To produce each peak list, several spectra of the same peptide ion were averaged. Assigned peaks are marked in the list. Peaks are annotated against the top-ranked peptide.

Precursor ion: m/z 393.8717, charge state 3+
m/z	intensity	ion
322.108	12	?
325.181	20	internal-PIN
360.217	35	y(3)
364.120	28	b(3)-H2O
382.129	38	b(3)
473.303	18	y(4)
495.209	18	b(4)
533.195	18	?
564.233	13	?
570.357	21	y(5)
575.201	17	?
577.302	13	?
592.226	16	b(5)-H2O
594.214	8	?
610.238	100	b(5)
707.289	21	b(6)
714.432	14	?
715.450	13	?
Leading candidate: DEHLDPINVK
Reliability: near certain, 99%
Mods: none; Formula: C51H82N14O18; Matched intensity: 74%; Bond coverage: 5 of 9; Order not fixed by the main ion series: D1-H3, N8-K10

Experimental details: Taxonomy: Zea mays. The fragmentation method was CID.